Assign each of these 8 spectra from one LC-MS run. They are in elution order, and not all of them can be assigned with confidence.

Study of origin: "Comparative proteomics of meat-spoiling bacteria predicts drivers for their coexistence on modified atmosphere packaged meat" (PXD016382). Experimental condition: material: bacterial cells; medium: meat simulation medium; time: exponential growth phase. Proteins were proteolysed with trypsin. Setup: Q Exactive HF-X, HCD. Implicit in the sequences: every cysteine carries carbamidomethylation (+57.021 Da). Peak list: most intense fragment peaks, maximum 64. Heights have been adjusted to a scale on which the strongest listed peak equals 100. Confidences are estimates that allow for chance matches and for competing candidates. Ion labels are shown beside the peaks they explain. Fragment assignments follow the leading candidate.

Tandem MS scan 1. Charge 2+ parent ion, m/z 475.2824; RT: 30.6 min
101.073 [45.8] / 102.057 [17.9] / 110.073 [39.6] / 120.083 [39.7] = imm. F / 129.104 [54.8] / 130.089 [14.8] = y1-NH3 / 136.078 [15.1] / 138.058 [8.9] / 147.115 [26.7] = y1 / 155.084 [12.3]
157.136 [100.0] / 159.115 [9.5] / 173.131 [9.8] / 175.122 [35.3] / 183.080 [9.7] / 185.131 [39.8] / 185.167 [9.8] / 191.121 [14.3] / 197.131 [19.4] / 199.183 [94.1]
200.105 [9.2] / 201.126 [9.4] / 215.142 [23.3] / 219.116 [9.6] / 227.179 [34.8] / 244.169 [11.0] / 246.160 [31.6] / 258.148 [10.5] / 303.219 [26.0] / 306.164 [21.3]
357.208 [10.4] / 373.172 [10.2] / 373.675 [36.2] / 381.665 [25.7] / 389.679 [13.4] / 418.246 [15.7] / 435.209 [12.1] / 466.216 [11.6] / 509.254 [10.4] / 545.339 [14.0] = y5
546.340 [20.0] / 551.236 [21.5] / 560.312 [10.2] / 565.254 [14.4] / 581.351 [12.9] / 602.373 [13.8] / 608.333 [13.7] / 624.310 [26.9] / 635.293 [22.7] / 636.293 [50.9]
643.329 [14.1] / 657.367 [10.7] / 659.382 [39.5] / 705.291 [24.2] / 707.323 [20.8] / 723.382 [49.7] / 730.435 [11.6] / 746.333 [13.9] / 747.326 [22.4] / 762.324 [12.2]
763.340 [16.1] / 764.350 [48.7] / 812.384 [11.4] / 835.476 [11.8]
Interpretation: FKETPLSK (40%)

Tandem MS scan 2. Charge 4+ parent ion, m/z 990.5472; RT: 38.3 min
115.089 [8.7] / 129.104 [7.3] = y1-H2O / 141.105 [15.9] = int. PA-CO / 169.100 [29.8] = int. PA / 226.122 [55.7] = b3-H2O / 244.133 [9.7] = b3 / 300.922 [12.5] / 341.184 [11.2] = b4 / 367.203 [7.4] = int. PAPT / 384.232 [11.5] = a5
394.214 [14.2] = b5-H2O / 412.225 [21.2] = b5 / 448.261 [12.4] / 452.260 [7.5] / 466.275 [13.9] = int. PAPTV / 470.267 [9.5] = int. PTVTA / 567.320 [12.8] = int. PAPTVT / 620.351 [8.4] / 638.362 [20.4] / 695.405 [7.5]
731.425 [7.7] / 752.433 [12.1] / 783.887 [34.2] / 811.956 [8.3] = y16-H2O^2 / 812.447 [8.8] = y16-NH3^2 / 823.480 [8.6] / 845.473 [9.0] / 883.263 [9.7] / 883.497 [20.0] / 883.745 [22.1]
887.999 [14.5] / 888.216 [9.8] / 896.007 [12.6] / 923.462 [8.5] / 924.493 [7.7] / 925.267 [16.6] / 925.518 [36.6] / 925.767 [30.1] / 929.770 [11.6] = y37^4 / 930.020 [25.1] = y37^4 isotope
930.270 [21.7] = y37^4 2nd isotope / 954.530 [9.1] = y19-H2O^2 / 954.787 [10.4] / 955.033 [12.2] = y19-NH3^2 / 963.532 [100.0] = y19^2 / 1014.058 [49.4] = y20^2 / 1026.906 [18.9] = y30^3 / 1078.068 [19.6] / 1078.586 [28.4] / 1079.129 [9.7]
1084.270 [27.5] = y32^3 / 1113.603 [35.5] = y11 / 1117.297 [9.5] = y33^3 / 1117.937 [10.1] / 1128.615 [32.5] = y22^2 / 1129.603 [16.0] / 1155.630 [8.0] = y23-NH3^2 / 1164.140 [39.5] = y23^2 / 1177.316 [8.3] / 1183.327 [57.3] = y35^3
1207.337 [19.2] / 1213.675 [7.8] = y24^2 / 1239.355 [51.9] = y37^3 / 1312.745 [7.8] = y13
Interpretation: GSVPAPTVTAPKPTQTVATQTPSTQTVAKPSVSASTHTVK (90%)

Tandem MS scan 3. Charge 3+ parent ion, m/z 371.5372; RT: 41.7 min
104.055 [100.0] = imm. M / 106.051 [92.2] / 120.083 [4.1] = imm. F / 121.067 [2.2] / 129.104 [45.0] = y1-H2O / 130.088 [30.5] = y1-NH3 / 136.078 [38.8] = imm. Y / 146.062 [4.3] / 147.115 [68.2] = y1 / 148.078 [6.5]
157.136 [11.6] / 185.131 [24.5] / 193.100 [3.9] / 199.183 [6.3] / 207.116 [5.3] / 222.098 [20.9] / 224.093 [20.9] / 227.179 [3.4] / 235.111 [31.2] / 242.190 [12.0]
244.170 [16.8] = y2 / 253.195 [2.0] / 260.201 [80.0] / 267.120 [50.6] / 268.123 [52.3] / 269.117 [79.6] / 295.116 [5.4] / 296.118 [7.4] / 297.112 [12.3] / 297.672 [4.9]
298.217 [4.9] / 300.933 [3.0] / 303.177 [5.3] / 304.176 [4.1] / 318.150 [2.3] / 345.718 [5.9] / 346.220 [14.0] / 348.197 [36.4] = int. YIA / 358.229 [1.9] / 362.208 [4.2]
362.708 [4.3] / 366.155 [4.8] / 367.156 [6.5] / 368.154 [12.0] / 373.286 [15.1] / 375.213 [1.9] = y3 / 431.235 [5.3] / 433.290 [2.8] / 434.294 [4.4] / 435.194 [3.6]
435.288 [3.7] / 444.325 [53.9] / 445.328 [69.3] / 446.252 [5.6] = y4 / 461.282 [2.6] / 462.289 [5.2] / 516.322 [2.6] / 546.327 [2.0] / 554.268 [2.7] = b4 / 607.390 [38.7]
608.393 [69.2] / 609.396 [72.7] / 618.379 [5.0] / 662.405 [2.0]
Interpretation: FKDYIAMPK (98%)

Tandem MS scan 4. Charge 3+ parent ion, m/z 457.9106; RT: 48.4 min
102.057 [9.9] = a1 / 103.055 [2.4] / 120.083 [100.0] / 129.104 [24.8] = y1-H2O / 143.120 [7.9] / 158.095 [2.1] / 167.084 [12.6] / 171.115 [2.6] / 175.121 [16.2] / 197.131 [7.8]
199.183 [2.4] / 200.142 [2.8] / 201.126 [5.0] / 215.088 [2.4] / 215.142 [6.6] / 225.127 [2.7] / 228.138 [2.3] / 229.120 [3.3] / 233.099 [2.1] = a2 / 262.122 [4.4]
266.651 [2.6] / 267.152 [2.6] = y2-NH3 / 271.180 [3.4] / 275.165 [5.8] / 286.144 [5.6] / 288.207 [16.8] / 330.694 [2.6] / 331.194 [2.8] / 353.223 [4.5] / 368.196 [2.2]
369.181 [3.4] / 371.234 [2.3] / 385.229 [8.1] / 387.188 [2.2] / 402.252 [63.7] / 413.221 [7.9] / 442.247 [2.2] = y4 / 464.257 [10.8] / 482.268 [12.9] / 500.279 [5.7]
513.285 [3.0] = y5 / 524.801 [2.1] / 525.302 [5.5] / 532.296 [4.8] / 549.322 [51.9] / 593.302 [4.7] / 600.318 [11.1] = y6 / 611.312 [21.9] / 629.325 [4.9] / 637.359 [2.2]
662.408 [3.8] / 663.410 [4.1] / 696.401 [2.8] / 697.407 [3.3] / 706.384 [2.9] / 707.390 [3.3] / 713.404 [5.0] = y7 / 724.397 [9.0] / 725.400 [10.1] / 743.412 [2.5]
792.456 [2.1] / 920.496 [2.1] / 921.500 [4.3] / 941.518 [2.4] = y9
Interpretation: EMGIDLLSASAHK (90%)

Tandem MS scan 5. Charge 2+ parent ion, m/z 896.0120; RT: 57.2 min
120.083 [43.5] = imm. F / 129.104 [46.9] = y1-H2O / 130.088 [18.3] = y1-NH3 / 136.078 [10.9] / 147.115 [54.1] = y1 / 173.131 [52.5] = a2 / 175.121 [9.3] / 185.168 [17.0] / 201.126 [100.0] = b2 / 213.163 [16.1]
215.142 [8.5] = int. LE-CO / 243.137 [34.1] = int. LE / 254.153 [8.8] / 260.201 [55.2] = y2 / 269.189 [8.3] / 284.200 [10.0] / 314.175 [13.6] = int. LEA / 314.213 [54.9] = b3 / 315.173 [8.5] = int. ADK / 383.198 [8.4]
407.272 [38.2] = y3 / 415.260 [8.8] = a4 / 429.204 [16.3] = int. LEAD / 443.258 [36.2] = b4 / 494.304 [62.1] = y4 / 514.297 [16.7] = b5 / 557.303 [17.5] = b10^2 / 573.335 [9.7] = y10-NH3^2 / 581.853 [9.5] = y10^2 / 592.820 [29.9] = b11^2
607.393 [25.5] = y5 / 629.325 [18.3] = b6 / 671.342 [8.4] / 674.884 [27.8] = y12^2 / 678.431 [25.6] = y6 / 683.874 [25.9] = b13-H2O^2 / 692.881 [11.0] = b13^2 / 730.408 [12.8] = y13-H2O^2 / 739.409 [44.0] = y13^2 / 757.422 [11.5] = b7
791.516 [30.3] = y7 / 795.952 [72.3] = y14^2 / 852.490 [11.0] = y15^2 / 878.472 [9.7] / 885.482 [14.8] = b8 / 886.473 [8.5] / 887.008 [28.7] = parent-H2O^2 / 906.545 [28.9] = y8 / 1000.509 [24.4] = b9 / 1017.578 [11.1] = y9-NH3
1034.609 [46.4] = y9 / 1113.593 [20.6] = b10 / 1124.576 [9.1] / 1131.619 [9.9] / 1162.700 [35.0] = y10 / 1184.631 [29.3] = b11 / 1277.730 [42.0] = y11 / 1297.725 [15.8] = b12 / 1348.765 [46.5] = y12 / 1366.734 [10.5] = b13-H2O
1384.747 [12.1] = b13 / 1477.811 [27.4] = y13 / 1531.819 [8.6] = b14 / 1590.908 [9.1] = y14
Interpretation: SLLEADKQDLALSFLK (99%)

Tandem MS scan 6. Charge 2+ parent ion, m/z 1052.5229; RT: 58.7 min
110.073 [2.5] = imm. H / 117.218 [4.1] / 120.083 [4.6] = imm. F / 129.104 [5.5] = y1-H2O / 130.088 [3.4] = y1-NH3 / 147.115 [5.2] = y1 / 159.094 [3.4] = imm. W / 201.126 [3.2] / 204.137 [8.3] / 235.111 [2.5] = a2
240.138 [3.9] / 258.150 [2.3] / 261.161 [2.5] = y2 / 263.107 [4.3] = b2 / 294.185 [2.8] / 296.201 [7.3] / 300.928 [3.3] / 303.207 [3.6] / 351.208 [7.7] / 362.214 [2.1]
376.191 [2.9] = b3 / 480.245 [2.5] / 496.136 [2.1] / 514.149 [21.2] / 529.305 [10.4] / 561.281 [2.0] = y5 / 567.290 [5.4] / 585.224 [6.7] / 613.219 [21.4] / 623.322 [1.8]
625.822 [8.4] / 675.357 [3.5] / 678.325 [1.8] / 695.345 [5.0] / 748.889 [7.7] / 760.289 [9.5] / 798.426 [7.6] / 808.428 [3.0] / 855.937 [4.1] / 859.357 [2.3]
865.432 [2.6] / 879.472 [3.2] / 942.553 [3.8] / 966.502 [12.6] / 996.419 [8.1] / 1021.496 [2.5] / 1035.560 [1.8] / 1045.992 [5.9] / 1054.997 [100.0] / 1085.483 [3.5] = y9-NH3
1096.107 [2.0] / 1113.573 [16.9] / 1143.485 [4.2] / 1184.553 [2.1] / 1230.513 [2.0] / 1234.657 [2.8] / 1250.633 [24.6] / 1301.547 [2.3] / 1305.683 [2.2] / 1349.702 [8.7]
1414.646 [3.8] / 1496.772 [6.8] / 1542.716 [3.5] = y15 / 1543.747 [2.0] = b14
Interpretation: DFLWGGALAAHQFEGGWNK (90%)

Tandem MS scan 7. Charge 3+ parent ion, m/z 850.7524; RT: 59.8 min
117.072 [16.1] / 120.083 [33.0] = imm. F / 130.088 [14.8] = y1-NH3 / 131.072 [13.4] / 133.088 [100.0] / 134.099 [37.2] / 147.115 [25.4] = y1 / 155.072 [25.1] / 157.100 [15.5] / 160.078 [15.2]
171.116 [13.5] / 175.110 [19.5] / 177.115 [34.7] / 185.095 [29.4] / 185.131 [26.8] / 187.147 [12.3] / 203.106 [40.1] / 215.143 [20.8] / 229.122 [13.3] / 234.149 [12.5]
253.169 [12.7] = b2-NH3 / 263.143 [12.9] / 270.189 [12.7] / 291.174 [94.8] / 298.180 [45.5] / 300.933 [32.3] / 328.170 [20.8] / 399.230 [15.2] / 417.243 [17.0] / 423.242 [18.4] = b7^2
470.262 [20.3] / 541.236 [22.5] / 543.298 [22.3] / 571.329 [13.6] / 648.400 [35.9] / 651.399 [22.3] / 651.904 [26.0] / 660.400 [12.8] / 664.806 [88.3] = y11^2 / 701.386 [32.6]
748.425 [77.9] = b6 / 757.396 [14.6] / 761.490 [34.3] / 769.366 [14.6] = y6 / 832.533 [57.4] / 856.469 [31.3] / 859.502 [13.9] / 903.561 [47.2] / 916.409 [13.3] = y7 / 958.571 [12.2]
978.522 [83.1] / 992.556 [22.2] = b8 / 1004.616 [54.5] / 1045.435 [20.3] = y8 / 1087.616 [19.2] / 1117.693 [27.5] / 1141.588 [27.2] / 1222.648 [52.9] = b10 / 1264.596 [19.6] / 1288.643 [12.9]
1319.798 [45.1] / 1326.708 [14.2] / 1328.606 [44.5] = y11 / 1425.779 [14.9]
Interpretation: LRPSFFPFTEPSVEM[+15.9949]DISCFK (90%)

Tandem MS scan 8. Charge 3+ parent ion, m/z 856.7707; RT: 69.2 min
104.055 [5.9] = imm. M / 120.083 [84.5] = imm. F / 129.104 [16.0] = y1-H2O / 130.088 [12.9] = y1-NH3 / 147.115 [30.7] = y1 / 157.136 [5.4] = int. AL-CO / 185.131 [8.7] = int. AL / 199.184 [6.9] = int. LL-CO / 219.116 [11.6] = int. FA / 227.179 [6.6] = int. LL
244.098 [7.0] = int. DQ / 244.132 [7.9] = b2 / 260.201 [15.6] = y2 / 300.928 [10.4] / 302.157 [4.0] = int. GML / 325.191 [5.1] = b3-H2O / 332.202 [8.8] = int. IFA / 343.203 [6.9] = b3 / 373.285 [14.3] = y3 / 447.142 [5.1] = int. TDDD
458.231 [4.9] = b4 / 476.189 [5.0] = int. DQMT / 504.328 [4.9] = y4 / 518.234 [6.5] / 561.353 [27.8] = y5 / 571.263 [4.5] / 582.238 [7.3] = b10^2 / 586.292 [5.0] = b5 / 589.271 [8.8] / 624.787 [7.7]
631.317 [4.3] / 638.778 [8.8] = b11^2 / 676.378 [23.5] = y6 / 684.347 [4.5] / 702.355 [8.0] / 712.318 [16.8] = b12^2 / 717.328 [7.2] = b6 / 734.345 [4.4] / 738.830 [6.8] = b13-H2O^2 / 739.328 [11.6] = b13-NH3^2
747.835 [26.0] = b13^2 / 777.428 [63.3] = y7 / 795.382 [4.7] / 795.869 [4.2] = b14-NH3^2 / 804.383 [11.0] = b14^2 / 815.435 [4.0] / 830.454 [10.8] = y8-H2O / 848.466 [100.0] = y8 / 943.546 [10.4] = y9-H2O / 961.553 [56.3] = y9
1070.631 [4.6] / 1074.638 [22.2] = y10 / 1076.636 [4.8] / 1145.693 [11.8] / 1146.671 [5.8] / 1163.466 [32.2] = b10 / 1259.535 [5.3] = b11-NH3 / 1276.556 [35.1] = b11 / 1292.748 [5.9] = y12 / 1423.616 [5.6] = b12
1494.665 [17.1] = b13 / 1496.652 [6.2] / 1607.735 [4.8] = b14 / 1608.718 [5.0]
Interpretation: DKVDQMTDDDIFALLATDGMLIK (99%)